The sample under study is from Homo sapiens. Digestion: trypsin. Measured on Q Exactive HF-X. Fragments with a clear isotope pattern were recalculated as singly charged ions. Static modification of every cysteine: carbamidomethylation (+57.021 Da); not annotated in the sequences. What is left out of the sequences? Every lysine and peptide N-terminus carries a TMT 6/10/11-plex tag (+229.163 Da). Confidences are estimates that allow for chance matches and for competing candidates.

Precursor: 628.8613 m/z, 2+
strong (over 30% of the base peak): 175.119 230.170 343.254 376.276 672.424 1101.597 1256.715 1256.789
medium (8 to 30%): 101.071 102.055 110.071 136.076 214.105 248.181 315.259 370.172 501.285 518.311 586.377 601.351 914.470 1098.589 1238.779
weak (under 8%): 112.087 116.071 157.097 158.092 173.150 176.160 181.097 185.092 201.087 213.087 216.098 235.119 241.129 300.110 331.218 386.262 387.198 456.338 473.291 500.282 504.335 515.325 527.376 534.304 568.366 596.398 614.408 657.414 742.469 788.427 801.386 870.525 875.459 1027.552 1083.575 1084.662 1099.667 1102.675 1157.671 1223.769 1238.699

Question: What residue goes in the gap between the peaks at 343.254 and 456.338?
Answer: The spacing of 113.084 matches leucine or isoleucine (L/I), whose residue mass is 113.084.

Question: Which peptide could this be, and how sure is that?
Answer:
#1 ILASQQPDR 99%

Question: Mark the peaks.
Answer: Q immonium (101.071); R-NH3 immonium (112.087); y1-NH3 (158.092); y1 (175.119); intact tag (230.170); a1 (315.259); b1 (343.254); y3-NH3 (370.172); y3 (387.198); b2 (456.338); b3 (527.376); b4-H2O (596.398); b4 (614.408); b5 (742.469); y7 (801.386); b6 (870.525); y8 (914.470); prec (1256.715)

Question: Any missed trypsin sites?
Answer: Zero.

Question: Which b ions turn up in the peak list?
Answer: b1, b2, b3, b4, b5 and b6.

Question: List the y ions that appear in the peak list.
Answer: y1, y3, y7 and y8.